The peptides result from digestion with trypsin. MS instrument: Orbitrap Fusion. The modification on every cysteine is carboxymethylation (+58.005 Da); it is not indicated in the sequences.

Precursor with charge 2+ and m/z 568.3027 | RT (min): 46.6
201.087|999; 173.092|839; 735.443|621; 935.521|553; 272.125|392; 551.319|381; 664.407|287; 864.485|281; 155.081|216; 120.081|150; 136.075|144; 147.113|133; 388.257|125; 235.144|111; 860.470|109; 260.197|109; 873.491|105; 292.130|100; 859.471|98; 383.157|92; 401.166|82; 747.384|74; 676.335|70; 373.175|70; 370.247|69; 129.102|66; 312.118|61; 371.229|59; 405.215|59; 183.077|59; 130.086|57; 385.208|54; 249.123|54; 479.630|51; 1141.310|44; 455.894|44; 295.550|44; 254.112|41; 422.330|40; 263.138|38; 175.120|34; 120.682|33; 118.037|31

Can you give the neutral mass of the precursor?
The calculation (m/z − 1.00728) × 2 returns 1134.591 Da.

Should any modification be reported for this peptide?
No, none to report.

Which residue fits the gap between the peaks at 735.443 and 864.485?
The match is glutamate (E): gap 129.042, residue mass 129.043.

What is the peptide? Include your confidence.
AEAEALYQIK (0.99)

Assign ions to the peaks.
129.102 y1-H2O | 130.086 y1-NH3 | 136.075 imm Y | 147.113 y1 | 173.092 a2 | 183.077 b2-H2O | 201.087 b2 | 254.112 b3-H2O | 260.197 y2 | 272.125 b3 | 292.130 internal YQ | 370.247 y3-H2O | 371.229 y3-NH3 | 373.175 a4 | 383.157 b4-H2O | 385.208 internal AEAL | 388.257 y3 | 401.166 b4 | 405.215 internal LYQ | 551.319 y4 | 664.407 y5 | 735.443 y6 | 864.485 y7 | 935.521 y8